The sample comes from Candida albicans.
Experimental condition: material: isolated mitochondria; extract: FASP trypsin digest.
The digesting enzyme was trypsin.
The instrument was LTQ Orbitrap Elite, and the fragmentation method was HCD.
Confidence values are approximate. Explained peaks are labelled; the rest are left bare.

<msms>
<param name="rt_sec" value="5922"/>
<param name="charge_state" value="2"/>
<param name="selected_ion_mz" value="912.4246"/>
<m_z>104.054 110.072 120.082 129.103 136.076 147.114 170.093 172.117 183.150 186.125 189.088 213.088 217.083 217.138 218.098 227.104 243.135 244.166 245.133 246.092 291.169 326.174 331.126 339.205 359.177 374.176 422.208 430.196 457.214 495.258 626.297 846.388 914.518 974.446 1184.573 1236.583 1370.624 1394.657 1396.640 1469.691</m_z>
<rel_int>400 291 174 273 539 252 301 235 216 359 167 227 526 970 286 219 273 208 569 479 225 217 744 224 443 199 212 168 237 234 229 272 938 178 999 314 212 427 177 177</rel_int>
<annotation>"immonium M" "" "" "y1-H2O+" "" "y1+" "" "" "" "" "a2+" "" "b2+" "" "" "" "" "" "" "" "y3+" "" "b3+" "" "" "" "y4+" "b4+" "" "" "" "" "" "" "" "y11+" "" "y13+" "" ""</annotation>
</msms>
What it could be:
1) SENVSATEVENELMGSK	good
Modified residues: none | Explained intensity: 27% | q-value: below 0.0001 | Protein: Very long-chain fatty acid transport protein (FAT1, Q59NN4) | Residues: 519-535 | Neutral mass: 1822.835 Da | Order not fixed by the main ion series: S1-E2, S5-A6, T7-L13, G15-S16
Apparently also in the isolation window: MLETYPIQGYMGYQK, 2+, precursor 911.44. Ions: 245.13 b2+, 374.18 b3+, 495.26 y4+, 626.30 y5+, 846.39 y7+, 974.45 y8+